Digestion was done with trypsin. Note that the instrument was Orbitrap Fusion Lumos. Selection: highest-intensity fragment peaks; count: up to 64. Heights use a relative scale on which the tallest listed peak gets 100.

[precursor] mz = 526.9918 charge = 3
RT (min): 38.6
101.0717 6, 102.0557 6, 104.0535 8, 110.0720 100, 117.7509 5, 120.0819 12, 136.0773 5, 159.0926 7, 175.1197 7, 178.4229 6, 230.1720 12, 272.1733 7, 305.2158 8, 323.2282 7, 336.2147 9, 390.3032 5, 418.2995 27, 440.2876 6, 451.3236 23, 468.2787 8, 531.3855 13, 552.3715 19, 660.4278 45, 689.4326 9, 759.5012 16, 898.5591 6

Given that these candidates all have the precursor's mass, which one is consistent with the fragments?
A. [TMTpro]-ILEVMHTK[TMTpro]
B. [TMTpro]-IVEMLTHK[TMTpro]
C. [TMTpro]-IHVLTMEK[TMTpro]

Choice A ([TMTpro]-ILEVMHTK[TMTpro]).

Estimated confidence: secure
Ions assigned: E immonium 102.0557 | M immonium 104.0535 | H immonium 110.0720 | tag ion 305.2158 | y3-H2O^2 336.2147 | a1 390.3032 | b1 418.2995 | y1 451.3236 | b2 531.3855 | y2 552.3715 | b3 660.4278 | y3 689.4326 | b4 759.5012